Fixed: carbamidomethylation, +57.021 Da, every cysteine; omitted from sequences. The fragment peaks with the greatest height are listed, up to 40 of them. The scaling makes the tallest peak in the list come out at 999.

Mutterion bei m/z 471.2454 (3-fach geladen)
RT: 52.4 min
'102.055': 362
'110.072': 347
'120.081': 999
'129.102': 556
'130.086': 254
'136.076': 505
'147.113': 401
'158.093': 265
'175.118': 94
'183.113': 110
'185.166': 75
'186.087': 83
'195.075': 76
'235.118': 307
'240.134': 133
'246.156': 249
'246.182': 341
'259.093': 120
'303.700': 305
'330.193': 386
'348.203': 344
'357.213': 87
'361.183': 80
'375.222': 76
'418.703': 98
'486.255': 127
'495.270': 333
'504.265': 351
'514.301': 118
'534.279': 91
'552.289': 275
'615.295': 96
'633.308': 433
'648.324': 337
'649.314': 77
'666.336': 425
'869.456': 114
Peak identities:
* 147.113 = y1
* 246.182 = y2
* 375.222 = y3
* 504.265 = y4
* 633.308 = y5
* 235.118 = b2
* 348.203 = b3
* 495.270 = b4
* 552.289 = b5
* 666.336 = b6
* 129.102 = y1-H2O
* 130.086 = y1-NH3
* 357.213 = y3-H2O
* 486.255 = y4-H2O
* 615.295 = y5-H2O
* 330.193 = b3-H2O
* 534.279 = b5-H2O
* 648.324 = b6-H2O
* 649.314 = b6-NH3
* 259.093 = int. EE
* 102.055 = immonium E
* 110.072 = immonium H
* 120.081 = immonium F
Best match: HPIFGNLEEEVK (prob. 0.99)
Mods: none
Chemical formula: C64H98N16O20
Explained intensity: 76%
Bond coverage: 10 of 11
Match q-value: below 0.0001
From protein: CRISPR-associated endonuclease Cas9 (cas9, Q8DTE3)
Location: 116-127
Species: Streptococcus mutans
Observed mass: 1410.714 Da
Order not shown by the fragments: H1-P2

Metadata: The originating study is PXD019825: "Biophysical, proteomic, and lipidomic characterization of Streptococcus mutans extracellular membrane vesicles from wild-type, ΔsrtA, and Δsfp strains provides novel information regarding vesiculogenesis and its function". Origin (species): Streptococcus mutans serotype C. The sample: material: cytoplasmic membrane; medium: Terleckyj defined medium; genotype: srtA deletion. The digestion used trypsin. Instrument: Q Exactive HF.